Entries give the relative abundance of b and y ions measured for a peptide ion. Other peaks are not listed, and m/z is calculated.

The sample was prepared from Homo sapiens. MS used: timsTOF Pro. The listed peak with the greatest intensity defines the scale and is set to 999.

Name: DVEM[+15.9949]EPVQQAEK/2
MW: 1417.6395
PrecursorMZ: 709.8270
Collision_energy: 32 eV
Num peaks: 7
344.145 861 b3
475.251 293 y4
491.181 669 b4
603.310 715 y5
620.223 999 b5
799.431 752 y7
928.473 211 y8

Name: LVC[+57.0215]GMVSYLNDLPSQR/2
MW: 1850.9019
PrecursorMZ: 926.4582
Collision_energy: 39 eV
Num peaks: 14
373.190 452 b3
487.262 999 y4
561.252 257 b5
600.346 458 y5
660.321 145 b6
715.373 301 y6
747.353 536 b7
829.416 854 y7
910.416 346 b8
942.500 363 y8
1023.500 430 b9
1192.596 530 y10
1252.570 385 b11
1365.654 391 b12

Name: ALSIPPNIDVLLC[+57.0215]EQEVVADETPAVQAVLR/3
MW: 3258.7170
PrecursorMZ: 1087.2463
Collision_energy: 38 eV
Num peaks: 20
385.245 999 b4
458.309 372 y4
586.367 353 y5
684.878 849 y13^2
685.436 287 y6
693.393 379 b7
756.473 385 y7
806.477 333 b8
853.525 385 y8
862.963 653 y16^2
954.573 287 y9
1020.572 385 b10
1064.041 444 y19^2
1083.616 470 y10
1120.583 516 y20^2
1133.656 274 b11
1198.643 281 y11
1246.741 294 b12
1269.680 509 y12
1438.247 483 y26^2

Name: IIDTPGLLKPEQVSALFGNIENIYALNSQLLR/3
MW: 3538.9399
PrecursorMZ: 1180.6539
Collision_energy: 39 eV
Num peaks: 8
616.378 700 y5
730.421 551 y6
843.505 448 y7
914.542 643 y8
1054.094 666 b20^2
1077.605 161 y9
1175.636 999 b22^2
1182.140 218 y21^2

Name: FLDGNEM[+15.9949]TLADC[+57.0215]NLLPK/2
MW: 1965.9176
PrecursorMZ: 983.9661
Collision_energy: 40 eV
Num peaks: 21
244.166 385 y2
357.250 532 y3
376.187 450 b3
433.208 999 b4
470.334 350 y4
547.251 619 b5
584.377 380 y5
676.294 964 b6
744.407 610 y6
823.329 182 b7
859.434 856 y7
924.377 190 b8
930.471 242 y8
1037.461 484 b9
1043.555 147 y9
1108.498 385 b10
1144.603 130 y10
1223.525 169 b11
1291.638 501 y11
1420.681 143 y12
1610.682 117 b14

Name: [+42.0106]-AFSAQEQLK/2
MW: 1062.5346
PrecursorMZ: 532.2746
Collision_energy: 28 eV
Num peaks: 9
261.123 999 b2
388.255 336 y3
419.193 516 b4
517.298 230 y4
547.251 294 b5
645.357 441 y5
676.294 386 b6
803.426 860 y7
917.436 130 b8

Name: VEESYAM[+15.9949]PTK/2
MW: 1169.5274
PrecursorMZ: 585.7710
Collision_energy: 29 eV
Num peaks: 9
229.118 999 b2
345.213 68 y3
358.161 796 b3
492.249 676 y4
563.286 428 y5
726.349 593 y6
813.381 466 y7
942.424 759 y8
1071.466 255 y9

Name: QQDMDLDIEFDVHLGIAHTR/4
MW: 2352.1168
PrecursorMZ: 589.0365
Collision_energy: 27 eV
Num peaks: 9
452.759 999 y8^2
484.263 547 y4
502.293 807 y9^2
618.219 684 b5
654.368 622 y6
697.862 500 y12^2
767.452 397 y7
846.330 308 b7
904.511 554 y8

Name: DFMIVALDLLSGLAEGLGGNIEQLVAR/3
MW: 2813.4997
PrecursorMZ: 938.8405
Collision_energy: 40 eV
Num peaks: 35
246.156 406 y2
263.103 999 b2
345.224 745 y3
394.143 749 b3
458.309 855 y4
500.283 360 y9^2
507.227 754 b4
528.793 699 y10^2
585.336 457 y11^2
586.367 495 y5
606.296 681 b5
613.846 368 y12^2
677.333 428 b6
678.367 377 y13^2
713.886 394 y14^2
715.410 385 y6
770.428 550 y15^2
790.417 656 b7
798.939 38 y16^2
828.494 322 y7
842.455 614 y17^2
898.997 186 y18^2
905.444 229 b8
942.537 347 y8
955.539 305 y19^2
999.558 343 y9
1018.528 195 b9
1056.580 533 y10
1069.594 250 y21^2
1105.113 428 y22^2
1131.612 267 b10
1169.664 178 y11
1218.644 241 b11
1226.685 157 y12
1355.728 190 y13

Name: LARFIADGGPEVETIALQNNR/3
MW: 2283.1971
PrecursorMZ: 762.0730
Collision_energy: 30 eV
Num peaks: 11
720.876 283 y13^2
749.386 874 y14^2
785.417 657 b15^2
806.900 749 y15^2
820.936 868 b16^2
842.418 638 y16^2
877.478 999 b17^2
898.961 644 y17^2
929.516 559 y8
972.495 309 y18^2
1058.559 145 y9

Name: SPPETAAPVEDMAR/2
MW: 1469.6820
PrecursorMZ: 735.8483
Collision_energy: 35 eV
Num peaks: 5
377.197 583 y3
411.187 999 b4
654.309 817 b7
1094.500 460 b11
1286.604 168 y12